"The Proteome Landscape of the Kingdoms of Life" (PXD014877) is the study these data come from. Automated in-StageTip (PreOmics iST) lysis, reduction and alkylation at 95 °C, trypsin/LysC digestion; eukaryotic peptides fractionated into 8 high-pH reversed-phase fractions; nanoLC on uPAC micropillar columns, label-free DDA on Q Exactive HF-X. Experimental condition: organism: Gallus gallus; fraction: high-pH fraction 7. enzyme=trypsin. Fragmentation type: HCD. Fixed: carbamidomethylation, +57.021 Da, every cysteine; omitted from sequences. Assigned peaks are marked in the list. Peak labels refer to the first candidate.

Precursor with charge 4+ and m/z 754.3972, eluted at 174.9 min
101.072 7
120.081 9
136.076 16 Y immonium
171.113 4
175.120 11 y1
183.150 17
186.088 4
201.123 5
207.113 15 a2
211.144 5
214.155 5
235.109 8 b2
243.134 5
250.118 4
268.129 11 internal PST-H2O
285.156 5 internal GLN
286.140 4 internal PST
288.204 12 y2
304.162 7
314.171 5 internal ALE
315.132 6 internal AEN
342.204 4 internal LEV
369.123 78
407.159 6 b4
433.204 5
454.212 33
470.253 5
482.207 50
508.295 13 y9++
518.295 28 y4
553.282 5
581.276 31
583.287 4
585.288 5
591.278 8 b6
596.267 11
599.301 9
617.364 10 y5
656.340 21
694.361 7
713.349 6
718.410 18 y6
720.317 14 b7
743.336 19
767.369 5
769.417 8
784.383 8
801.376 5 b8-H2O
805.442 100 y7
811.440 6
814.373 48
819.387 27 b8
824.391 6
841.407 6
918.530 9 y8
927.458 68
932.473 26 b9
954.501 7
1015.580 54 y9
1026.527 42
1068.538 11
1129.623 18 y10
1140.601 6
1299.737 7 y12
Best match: AYGDALEVIPSTLAENAGLNPISTVTELR (high, 99%)
Modifications: none
Chemical formula: C132H216N34O46
Monoisotopic mass: 3013.5608 Da
Error: -0.4 ppm
Cleavages seen: 16 of 28
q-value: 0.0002